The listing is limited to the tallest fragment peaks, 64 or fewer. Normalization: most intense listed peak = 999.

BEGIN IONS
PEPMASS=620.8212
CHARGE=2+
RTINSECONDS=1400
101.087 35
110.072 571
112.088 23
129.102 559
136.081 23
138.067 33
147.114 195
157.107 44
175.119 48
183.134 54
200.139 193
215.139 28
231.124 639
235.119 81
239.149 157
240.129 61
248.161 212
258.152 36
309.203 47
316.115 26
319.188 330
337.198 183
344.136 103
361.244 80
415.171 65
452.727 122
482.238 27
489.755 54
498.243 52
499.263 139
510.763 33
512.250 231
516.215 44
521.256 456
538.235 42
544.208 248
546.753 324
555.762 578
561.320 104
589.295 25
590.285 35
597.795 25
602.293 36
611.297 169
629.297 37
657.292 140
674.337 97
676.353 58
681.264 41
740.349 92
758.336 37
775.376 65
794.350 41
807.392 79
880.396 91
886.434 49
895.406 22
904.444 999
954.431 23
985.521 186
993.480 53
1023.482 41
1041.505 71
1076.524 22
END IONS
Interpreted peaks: y8 at 904.444 | Imm-H at 110.072 | y1-H2O at 129.102 | y9(2+) at 521.256 | b3-H2O at 319.188 | int PMDAE at 544.208 | y9-H2O(2+) at 512.250 | y2 at 248.161 | y1 at 147.114 | b2 at 200.139 | b3 at 337.198 | int PMDAEI at 657.292 | y8(2+) at 452.727 | y5 at 561.320 | b8 at 880.396 | int HP at 235.119 | y3 at 361.244 | y7 at 807.392 | y9 at 1041.505 | y6 at 676.353 | b9 at 993.480 | y8-H2O at 886.434 | a3 at 309.203 | y9-H2O at 1023.482 | int IT at 215.139 | int DAE at 316.115 | b10-H2O at 1076.524
Proposed peptide: AKHPMDAEITK - 0.99
Modifications: none
Monoisotopic mass: 1239.6282 Da
Share of listed intensity explained: 60%
Cleavages seen: 8 of 10
Residues the ladder does not order: A1-K2, A7-E8

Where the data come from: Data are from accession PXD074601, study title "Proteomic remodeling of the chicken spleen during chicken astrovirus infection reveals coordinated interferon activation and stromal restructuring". The sample under study is from Gallus gallus. The sample: strain: specific-pathogen-free White Leghorn; material: spleen; time: 4 days post-infection. The proteins underwent trypsin digestion. The mass spectrometer used for acquisition was Q Exactive.